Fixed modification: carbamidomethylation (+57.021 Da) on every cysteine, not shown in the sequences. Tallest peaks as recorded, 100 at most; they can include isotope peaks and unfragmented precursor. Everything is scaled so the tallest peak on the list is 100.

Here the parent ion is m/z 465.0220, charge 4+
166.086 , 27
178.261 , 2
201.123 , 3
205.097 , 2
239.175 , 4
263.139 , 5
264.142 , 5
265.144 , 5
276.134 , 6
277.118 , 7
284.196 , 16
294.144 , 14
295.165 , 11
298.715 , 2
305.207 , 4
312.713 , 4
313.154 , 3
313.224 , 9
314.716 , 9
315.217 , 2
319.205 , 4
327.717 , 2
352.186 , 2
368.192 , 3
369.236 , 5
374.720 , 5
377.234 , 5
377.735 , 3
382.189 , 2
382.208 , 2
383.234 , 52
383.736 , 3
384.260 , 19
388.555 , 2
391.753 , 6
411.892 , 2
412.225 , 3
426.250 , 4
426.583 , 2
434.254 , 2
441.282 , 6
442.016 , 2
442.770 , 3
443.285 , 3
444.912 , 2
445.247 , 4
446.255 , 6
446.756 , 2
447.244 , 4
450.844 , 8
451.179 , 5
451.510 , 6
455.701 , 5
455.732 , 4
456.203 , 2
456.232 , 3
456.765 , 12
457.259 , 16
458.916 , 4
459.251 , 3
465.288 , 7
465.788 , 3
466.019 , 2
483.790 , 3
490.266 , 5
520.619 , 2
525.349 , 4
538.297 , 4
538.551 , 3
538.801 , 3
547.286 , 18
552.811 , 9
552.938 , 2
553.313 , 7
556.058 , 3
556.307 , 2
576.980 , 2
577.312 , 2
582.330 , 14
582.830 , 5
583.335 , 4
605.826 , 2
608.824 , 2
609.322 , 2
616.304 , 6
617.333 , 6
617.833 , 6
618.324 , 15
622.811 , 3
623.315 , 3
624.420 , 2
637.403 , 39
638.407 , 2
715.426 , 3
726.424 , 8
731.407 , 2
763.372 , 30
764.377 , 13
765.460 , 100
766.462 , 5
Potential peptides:
#1 GRLVVVENVRPTVSGKF (confidence 90%)
Modified residues: none | Explained intensity: 14% | Bonds covered: 6 of 16 | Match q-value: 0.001 | Species: Chlamydomonas reinhardtii
Explained peaks:
| m/z | ion |
|---|---|
| 166.086 | y1 |
| 552.811 | y10++ |
| 553.313 | y10++ isotope |
| 617.333 | y11++ |
| 617.833 | y11++ isotope |
| 446.255 | y8++ |
| 377.234 | b7++ |
| 312.713 | b6++ |
| 525.349 | b5 |
| 377.735 | b7++ isotope |
| 483.790 | b9++ |
| 412.225 | y11+++ isotope |
| 609.322 | y11-NH3++ isotope |
| 608.824 | y11-NH3++ |
| 446.756 | y8++ isotope |
| 411.892 | y11+++ |
| 444.912 | y12+++ |
| 624.420 | b6 |
| 434.254 | b8++ |

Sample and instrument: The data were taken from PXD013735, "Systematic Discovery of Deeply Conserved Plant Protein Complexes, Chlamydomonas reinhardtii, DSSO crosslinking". The origin of the sample is Chlamydomonas reinhardtii. Conditions of this sample: run type: fraction series; strain: UTEX 90; material: whole-cell native extract; treatment: DSSO crosslinking (0.5 mM, 1 hour); extract: size exclusion chromatography fraction of native extract; fraction: SEC fraction 19. Digest: chymotrypsin. The instrument in this experiment was Orbitrap Fusion Lumos; ions were fragmented by CID.